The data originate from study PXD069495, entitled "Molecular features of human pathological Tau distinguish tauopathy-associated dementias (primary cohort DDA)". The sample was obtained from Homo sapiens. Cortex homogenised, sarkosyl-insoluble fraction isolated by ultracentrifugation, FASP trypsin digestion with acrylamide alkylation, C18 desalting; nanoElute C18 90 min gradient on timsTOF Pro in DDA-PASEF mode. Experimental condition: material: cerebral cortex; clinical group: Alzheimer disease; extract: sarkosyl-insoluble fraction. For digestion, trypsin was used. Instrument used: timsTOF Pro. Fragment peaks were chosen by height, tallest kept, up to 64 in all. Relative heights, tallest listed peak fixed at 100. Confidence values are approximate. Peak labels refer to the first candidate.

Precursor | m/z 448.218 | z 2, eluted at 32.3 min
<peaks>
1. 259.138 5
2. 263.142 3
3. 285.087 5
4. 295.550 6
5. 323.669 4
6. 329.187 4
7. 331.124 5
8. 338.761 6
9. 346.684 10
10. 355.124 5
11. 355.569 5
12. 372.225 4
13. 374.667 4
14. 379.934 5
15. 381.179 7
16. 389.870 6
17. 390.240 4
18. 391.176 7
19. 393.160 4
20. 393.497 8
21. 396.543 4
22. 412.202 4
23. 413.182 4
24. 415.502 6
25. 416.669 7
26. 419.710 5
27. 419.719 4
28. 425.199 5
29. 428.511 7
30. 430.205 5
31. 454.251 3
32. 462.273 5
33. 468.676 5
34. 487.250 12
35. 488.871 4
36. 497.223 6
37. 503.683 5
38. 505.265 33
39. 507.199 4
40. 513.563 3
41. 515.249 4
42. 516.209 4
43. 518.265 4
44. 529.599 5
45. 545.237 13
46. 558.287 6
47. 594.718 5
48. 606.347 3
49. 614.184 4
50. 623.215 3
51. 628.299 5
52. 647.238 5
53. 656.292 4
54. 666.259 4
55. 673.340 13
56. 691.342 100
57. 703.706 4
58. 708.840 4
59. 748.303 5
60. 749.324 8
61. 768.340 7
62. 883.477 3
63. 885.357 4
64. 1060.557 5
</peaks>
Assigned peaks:
y3-H2O	372.225
y3	390.240
b3	391.176
y6++	419.710
y4-H2O	487.250
y4	505.265
WDKD internal	545.237
y5-H2O	673.340
y5	691.342
b6	749.324
Peptide: GFWDKDK (very strong)
Mods: none
Chemical formula: C42H58N10O12
Matched intensity: 43%
Backbone bonds with an ion: 5 of 6
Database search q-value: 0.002
From protein: Hyaluronan and proteoglycan link protein 1 (HAPLN1, P10915)
Species: Homo sapiens
Measured neutral mass: 894.421 Da
Order not fixed by the main ion series: K5-D6